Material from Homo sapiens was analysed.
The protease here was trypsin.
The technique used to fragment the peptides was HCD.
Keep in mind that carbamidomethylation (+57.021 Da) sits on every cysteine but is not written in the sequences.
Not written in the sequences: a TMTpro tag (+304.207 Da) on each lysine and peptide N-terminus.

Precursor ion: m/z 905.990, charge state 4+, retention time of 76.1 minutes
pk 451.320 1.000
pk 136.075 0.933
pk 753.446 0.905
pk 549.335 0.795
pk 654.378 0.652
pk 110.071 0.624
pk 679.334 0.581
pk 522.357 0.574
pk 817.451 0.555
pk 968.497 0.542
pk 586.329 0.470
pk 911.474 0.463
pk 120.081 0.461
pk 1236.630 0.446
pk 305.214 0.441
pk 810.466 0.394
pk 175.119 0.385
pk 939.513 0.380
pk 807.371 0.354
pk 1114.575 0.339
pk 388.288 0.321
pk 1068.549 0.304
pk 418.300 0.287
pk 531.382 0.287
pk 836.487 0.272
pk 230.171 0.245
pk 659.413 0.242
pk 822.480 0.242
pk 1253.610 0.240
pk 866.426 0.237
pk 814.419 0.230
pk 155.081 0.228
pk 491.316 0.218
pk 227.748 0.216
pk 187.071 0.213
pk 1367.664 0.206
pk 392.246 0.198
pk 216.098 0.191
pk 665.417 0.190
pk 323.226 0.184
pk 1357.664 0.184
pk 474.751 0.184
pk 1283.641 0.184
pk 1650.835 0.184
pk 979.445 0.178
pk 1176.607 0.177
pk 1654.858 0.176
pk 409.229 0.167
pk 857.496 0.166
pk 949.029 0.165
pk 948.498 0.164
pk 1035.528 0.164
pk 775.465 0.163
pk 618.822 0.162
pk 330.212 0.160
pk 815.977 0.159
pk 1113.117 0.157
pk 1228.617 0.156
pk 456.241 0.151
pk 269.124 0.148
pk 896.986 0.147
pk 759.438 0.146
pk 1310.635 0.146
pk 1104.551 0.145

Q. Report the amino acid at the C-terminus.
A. Lysine, symbol K.

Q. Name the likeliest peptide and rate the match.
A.
  SVYVGEETNITLNDLKPAMDYHAK, probability 99%

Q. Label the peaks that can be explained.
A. 451.320 is y_1, 136.075 is imm. Y, 753.446 is b_4, 654.378 is b_3, 110.071 is imm. H, 522.357 is y_2, 1236.630 is y_8, 305.214 is cleaved tag, 810.466 is b_5, 939.513 is b_6, 1068.549 is b_7, 659.413 is y_3, 822.480 is y_4, 491.316 is b_2, 392.246 is b_1, 1283.641 is b_9, 949.029 is y_11++, 775.465 is internal-NDLK, 618.822 is y_8++, 330.212 is y_3++, 1113.117 is y_14++

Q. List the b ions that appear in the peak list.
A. b1, b2, b3, b4, b5, b6, b7 and b9.

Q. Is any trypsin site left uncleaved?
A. None present.

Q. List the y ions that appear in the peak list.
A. y1, y2, y3, y4, y8, y11 and y14.